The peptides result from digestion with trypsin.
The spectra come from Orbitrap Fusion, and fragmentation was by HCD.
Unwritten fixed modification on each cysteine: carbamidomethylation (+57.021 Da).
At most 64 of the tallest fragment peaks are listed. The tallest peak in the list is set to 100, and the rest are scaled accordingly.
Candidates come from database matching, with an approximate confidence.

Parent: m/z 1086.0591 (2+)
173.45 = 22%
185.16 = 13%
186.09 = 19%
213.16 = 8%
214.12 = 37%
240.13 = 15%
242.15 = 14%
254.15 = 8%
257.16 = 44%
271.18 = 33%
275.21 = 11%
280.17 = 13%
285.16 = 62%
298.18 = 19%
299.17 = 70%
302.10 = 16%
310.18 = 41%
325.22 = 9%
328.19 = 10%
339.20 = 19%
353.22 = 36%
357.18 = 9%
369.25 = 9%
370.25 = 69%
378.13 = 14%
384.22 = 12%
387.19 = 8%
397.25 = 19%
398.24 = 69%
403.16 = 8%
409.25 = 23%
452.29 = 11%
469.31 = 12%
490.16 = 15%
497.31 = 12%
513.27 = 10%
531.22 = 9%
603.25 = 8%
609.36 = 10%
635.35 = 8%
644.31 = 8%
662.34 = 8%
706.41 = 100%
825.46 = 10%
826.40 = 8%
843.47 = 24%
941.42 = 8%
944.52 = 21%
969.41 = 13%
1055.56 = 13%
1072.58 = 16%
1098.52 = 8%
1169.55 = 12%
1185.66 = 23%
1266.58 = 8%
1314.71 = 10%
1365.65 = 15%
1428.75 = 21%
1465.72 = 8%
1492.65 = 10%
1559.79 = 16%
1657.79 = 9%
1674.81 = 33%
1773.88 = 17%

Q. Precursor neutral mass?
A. Applying (m/z − 1.00728) × 2 yields 2170.104 Da.

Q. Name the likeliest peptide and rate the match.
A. VGGALVDMNEIQTHPTVVYK (confidence 0.99)

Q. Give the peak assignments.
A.
- internal LV-CO, 185.16
- internal GGA, 186.09
- internal LV, 213.16
- b3+, 214.12
- internal IQ, 242.15
- a4+, 257.16
- internal PTV-H2O, 280.17
- b4+, 285.16
- internal PTV, 298.18
- internal GGAL, 299.17
- y2+, 310.18
- internal LVD, 328.19
- internal NEI, 357.18
- a5+, 370.25
- internal PTVV, 397.25
- b5+, 398.24
- y3+, 409.25
- a6+, 469.31
- internal DMNE, 490.16
- b6+, 497.31
- y5+, 609.36
- y6+, 706.41
- y7-H2O+, 825.46
- y7+, 843.47
- y8+, 944.52
- y9-NH3+, 1055.56
- y9+, 1072.58
- y10+, 1185.66
- y11+, 1314.71
- y12+, 1428.75
- b14+, 1465.72
- y13+, 1559.79
- y14-NH3+, 1657.79
- y14+, 1674.81
- y15+, 1773.88

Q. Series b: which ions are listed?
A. b3, b4, b5, b6 and b14.

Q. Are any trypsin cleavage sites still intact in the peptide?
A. Zero missed sites.